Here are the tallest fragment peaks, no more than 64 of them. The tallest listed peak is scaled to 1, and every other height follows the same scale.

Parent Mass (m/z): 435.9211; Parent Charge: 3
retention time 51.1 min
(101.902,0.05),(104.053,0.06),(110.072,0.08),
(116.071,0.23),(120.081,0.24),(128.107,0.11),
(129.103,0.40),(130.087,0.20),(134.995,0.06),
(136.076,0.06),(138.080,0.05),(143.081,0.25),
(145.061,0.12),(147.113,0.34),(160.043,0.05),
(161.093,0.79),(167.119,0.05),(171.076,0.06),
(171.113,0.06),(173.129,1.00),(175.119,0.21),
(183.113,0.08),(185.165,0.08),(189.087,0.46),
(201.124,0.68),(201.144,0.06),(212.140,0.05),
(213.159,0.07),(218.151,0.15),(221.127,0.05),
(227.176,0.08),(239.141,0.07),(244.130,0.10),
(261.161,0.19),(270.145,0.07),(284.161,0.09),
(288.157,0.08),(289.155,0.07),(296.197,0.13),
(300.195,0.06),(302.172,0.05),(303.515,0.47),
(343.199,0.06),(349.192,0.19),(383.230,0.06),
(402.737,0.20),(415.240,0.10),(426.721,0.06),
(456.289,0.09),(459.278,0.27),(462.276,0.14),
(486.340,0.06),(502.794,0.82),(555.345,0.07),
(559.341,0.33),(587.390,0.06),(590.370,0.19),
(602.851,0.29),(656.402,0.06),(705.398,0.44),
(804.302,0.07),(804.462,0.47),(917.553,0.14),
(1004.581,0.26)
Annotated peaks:
- 104.05: immonium M
- 129.10: y1-H2O
- 130.09: y1-NH3
- 147.11: y1
- 161.09: a2
- 171.08: b2-H2O
- 185.17: internal LV-CO
- 189.09: b2
- 201.12: y2-NH3
- 213.16: internal LV
- 218.15: y2
- 244.13: internal DK
- 270.15: internal SLS-H2O
- 284.16: b3-H2O
- 288.16: internal SLS
- 300.20: internal SLV
- 302.17: b3
- 343.20: internal VDK
- 349.19: y3
- 402.74: y7++
- 459.28: y8++
- 462.28: y4
- 502.79: y9++
- 559.34: y10++
- 590.37: y5
- 602.85: y11++
- 705.40: y6
- 804.46: y7
- 917.55: y8
- 1004.58: y9
Call: TSLSLVDKIMAK [firm, 99%]
Explained intensity: 63%; Bond coverage: 11 of 11; Protein: Glucokinase (KB449_27960, A0ABT6TPN1); Residues: 209-220; Residues the ladder does not order: none

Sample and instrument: Biological source: Cohnella sp. The sample: strain: 56 VKM B-36720; genome: JAZDQE000000000; material: culture supernatant (secretome); extract: in-gel tryptic digest. The protein sample was treated with trypsin for digestion. Instrument and fragmentation method: Q Exactive HF, HCD.